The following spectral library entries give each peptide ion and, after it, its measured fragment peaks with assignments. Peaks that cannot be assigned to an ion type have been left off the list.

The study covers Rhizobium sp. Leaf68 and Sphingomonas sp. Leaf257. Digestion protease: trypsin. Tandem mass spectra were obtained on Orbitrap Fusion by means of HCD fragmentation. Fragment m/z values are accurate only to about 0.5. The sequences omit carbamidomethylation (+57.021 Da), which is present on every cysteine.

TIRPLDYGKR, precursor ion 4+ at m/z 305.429
136.12 = 100 = immonium Y
157.12 = 7 = y1-H2O
175.11 = 41 = y1
186.22 = 13 = b3²⁺
187.15 = 18 = a2
262.24 = 19 = y4²⁺
303.23 = 8 = y2
360.25 = 59 = y3
361.28 = 13 = y3 13C
367.21 = 9 = y6-H2O²⁺ or y9-H2O³⁺
523.29 = 32 = y4
524.34 = 12 = y4 13C
638.35 = 9 = y5
639.34 = 4 = y5 13C
Posterior probability: 0.99

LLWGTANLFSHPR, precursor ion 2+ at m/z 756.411
120.14 = 8 = immonium F
157.13 = 7 = y1-H2O
159.06 = 53 = immonium W
175.05 = 14 = y1
199.19 = 33 = a2
227.18 = 19 = b2
272.16 = 57 = y2
409.23 = 14 = y3
413.26 = 8 = b3
470.28 = 6 = b4
496.25 = 18 = y4
521.97 = 9 = y9²⁺
550.59 = 8 = y10²⁺
553.21 = 8 = b5-H2O
643.51 = 100 = y11²⁺ or y5
870.49 = 24 = y7
871.47 = 15 = y7 13C
941.59 = 17 = y8
942.55 = 12 = y8 13C
1042.61 = 11 = y9
1043.53 = 7 = y9 13C
1099.54 = 14 = y10
Posterior probability: 0.99

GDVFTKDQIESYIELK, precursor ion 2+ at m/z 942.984
120.12 = 39 = immonium F
129.03 = 75 = y1-H2O
135.96 = 22 = immonium Y
147.05 = 39 = y1
260.17 = 74 = y2
272.08 = 56 = b3
371.20 = 57 = y3-H2O
389.29 = 33 = y3
391.17 = 15 = a4
492.21 = 18 = a5
502.31 = 37 = y4
648.22 = 21 = b6
683.84 = 100 = y11²⁺
734.38 = 55 = y12²⁺ or y6-H2O
752.45 = 33 = y6
753.55 = 19 = y6 13C
763.38 = 30 = b7
764.50 = 19 = b7 13C
807.89 = 40 = y13²⁺
813.40 = 17 = b14²⁺
857.39 = 68 = y14²⁺
881.51 = 48 = y7
882.46 = 25 = y7 13C
891.44 = 17 = b8
994.61 = 20 = y8
1004.47 = 20 = b9
1237.58 = 21 = y10
Posterior probability: 0.99

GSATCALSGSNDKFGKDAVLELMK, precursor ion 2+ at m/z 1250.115
129.07 = 34 = y1-H2O
145.03 = 29 = b2
147.11 = 30 = y1
391.24 = 54 = y3
520.25 = 82 = y4
530.15 = 49 = b6-H2O
548.10 = 45 = b6
633.39 = 100 = y5
643.27 = 43 = b7-H2O
732.44 = 29 = y6
803.55 = 46 = y7
918.59 = 27 = y8
976.57 = 95 = y18²⁺
988.50 = 27 = b11-H2O
1103.59 = 37 = y10
Posterior probability: 0.99

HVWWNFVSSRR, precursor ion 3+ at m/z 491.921
120.09 = 22 = immonium F
159.05 = 16 = immonium W
175.08 = 38 = y1
209.14 = 50 = a2
237.14 = 23 = b2
418.34 = 9 = y3
505.33 = 8 = y4
526.74 = 24 = y8²⁺
619.65 = 100 = y9²⁺
669.10 = 50 = y10²⁺
723.44 = 8 = b5
Posterior probability: 0.99

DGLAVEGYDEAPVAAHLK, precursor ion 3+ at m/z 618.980
129.14 = 5 = y1-H2O
136.04 = 14 = immonium Y
147.09 = 5 = y1
173.08 = 12 = b2
258.16 = 15 = a3
260.16 = 7 = y2
286.13 = 77 = b3
339.20 = 9 = b4-H2O
357.23 = 37 = b4
358.29 = 6 = b4 13C
368.41 = 35 = y7²⁺
397.25 = 15 = y3
456.21 = 6 = b5
468.27 = 16 = y4
539.36 = 26 = y5
540.26 = 8 = y5 13C
635.63 = 11 = y12²⁺
638.40 = 10 = y6
691.47 = 11 = y13-H2O²⁺
700.52 = 15 = y13²⁺
735.50 = 100 = y7
736.44 = 37 = y7 13C
749.78 = 6 = y14²⁺
785.64 = 10 = y15²⁺
806.48 = 29 = y8
807.49 = 9 = y8 13C
935.48 = 13 = y9
936.58 = 6 = y9 13C
1050.56 = 21 = y10
1051.61 = 10 = y10 13C
Posterior probability: 0.99